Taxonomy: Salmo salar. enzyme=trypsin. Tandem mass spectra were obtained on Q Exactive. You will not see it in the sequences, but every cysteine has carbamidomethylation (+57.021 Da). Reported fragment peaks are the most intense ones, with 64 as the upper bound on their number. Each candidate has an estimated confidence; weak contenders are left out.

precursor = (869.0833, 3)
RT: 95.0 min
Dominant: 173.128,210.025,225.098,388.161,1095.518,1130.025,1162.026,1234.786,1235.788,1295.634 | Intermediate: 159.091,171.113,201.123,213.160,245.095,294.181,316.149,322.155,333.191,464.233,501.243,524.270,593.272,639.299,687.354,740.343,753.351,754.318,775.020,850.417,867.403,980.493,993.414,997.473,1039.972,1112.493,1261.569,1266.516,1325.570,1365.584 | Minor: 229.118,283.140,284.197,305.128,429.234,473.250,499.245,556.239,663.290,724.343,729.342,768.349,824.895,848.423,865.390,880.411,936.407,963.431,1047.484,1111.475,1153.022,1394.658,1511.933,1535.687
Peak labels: y_2 +WK at 333.191, y_3 +M at 464.233, y_4 +E at 593.272, y_5 +F at 740.343, y_7 +KE at 997.473, y_7(2+) at 499.245, y_8 +D at 1112.493, b_2 +GL at 171.113, b_3 +L at 284.197, b_12 at 1394.658, y_18-NH3(2+) at 1153.022, imm. W at 159.091
Proposed sequence: GLLPM[+15.9949]PRPEEEEVDKEFEMWK, 90%
Calculated mass: 2604.2240 Da
Bonds covered: 9 of 20
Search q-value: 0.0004
Protein: Cystein proteinase inhibitor protein salarin (salarin, Q70SU8)
Protein's organism: Salmo salar